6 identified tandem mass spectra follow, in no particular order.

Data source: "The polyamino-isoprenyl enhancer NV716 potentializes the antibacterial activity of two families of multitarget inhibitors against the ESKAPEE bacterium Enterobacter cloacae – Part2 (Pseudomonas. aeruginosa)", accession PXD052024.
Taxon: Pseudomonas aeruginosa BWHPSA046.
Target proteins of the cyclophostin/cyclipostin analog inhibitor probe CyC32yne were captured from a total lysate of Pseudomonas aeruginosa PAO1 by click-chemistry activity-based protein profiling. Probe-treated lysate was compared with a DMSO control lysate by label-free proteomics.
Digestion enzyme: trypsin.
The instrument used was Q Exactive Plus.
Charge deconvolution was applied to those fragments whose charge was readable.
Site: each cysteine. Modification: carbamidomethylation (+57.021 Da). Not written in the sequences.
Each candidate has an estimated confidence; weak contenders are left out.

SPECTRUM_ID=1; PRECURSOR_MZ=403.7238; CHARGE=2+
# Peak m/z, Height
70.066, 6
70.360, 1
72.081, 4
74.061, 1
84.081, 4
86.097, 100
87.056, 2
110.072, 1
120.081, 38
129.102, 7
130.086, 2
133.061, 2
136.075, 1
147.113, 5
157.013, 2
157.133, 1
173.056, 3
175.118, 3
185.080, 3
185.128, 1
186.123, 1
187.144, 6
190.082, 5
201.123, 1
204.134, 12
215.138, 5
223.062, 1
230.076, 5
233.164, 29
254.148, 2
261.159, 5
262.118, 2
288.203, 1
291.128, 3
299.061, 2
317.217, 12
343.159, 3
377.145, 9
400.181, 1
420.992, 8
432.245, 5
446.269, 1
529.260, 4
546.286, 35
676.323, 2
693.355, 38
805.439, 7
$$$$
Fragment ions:
imm. L/I 86.10
imm. F 120.08
y6 693.36
y5 546.29
a2 233.16
y2 204.13
y3 317.22
int. FND 377.15
y1-18 129.10
y4 432.25
int. ND 230.08
y1 147.11
b2 261.16
imm. K-17 84.08
y5-17 529.26
int. NDL 343.16
y6-17 676.32
imm. N 87.06
y1-17 130.09
int. FN 262.12
y2-18 186.12
int. NDLG 400.18
Potential peptides:
#1 LFNDLGK, probability 0.99
From protein: Large ribosomal subunit protein bL17 (rplQ, O52761) | Measured neutral mass: 805.433 Da | Order not shown by the fragments: none

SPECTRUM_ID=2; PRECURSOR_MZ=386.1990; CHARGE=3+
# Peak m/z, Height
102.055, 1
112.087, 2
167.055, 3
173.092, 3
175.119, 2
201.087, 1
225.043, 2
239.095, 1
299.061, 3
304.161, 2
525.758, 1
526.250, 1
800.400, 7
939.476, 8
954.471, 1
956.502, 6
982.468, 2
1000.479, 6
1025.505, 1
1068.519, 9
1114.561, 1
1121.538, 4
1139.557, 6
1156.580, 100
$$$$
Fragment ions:
prec 1156.58
y8-17 1068.52
y7-17 939.48
y6 800.40
y7 956.50
a2 173.09
b8 982.47
y1 175.12
y2 304.16
imm. R-17 112.09
a8 954.47
imm. E 102.06
b2 201.09
Potential peptides:
#1 AERPNREER, probability 0.99
From protein: Ribonuclease E (rne, A0A9P1R6E0) | Measured neutral mass: 1155.575 Da | Order not shown by the fragments: A1-E2, P4-E7

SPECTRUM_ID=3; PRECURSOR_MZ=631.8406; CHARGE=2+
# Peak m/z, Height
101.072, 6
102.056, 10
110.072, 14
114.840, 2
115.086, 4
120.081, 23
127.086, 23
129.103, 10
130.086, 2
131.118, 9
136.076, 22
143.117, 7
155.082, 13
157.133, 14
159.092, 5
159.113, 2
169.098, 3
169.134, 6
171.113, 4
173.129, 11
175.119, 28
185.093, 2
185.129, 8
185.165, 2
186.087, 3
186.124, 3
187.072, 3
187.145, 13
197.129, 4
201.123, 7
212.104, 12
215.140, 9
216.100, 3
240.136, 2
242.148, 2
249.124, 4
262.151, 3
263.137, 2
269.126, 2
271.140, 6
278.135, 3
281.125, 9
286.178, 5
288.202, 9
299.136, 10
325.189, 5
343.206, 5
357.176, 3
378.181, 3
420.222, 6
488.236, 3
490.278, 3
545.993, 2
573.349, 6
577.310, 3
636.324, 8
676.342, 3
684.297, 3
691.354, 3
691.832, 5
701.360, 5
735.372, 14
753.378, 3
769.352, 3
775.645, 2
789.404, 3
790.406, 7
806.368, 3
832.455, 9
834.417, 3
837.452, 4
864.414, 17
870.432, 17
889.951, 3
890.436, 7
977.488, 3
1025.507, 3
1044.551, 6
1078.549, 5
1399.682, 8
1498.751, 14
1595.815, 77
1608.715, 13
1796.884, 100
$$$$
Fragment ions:
y1 175.12
imm. F 120.08
y8 864.41
a2 157.13
y7 735.37
imm. E 102.06
b2 185.13
y10 1078.55
b3 286.18
y3 343.21
y9 977.49
y5 577.31
y4 490.28
Potential peptides:
#1 AITLESASFPAR, probability 0.99
Measured neutral mass: 1261.667 Da | Order not shown by the fragments: A1-I2, S6-A7, P10-A11

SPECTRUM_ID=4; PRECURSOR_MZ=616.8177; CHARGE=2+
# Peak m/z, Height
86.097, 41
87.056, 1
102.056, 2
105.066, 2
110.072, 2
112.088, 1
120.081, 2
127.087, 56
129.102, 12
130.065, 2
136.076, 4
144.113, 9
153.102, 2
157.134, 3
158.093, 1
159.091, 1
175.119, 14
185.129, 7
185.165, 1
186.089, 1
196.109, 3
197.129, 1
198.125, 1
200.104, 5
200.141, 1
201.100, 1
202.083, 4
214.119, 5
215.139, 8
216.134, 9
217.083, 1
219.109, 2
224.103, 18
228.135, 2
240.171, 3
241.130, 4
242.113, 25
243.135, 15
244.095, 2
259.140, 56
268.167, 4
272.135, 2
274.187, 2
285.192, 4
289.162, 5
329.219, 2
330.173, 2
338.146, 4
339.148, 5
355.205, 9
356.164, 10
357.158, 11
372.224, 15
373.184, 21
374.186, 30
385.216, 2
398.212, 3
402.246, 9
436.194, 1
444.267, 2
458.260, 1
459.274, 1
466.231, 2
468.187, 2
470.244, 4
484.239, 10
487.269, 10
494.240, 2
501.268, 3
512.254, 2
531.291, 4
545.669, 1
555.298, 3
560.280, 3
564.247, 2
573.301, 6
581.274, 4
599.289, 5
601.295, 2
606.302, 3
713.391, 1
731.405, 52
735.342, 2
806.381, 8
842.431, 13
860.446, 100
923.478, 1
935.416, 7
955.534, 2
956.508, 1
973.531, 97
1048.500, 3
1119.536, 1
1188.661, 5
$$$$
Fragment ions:
imm. L/I 86.10
y1 175.12
y7 806.38
y8 935.42
b2 185.13
y5 606.30
y10^2 560.28
y9 1048.50
a2 157.13
y6 735.34
imm. E 102.06
y3 436.19
y10 1119.54
imm. R-17 112.09
y1-17 158.09
Potential peptides:
#1 IAIEAEGLTCR, probability 0.90
Measured neutral mass: 1231.621 Da | Order not shown by the fragments: G7-L8, T9-C10

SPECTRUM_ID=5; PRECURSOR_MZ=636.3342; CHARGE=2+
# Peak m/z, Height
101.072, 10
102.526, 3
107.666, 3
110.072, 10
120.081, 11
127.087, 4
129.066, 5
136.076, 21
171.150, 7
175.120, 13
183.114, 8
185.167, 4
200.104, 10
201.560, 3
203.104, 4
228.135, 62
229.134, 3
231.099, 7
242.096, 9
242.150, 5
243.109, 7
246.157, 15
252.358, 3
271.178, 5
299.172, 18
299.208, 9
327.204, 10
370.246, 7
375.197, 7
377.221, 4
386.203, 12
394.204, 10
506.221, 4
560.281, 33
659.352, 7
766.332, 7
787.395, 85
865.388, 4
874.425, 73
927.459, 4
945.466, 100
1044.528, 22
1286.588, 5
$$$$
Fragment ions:
y9 945.47
y7 787.40
y8 874.43
b3 228.14
y10 1044.53
y2 246.16
y1 175.12
a2 101.07
y7^2 394.20
b4 327.20
a4 299.21
y3 375.20
b2 129.07
y9-18 927.46
Potential peptides:
#1 GAVVASPSIDEAR, probability 0.99
Measured neutral mass: 1270.654 Da | Order not shown by the fragments: G1-A2, P7-D10

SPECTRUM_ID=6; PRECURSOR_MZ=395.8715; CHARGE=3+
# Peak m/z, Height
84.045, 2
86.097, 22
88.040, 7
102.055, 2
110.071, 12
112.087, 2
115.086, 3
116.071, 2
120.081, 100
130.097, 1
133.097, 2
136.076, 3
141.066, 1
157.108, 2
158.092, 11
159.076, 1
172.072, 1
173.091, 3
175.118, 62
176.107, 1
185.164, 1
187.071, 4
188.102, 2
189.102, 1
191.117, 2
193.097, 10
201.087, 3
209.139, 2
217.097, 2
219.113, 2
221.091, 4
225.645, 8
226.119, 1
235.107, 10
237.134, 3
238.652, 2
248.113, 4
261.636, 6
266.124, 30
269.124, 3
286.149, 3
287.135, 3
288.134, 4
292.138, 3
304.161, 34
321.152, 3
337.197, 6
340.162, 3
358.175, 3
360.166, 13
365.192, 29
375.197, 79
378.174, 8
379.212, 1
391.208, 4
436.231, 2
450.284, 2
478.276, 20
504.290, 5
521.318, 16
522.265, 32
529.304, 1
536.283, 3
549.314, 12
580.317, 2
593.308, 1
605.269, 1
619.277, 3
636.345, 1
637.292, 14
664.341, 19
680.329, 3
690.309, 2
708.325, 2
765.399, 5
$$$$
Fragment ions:
imm. F 120.08
y3 375.20
y1 175.12
y2 304.16
y4 522.27
b3 266.12
b4 365.19
imm. L/I 86.10
b5 478.28
b7 664.34
a6 521.32
y5 637.29
b6 549.31
imm. H 110.07
y1-17 158.09
imm. D 88.04
y4^2 261.64
a4 337.20
int. AD 187.07
b3-18 248.11
int. AE-28 173.09
y2-17 287.14
y3-17 358.18
int. AE 201.09
y5-18 619.28
int. HV 237.13
y2-18 286.15
a5 450.28
int. FA-28 191.12
imm. R-17 112.09
int. FA 219.11
imm. E 102.06
y3^2 188.10
imm. E-18 84.05
y1-18 157.11
y6 708.33
int. HV-28 209.14
int. AD-28 159.08
a7 636.35
Potential peptides:
#1 GAHVLADFAER, probability 0.99
From protein: Glycine--tRNA ligase beta subunit (glyS, Q9I7B8) | Measured neutral mass: 1184.593 Da | Order not shown by the fragments: G1-H3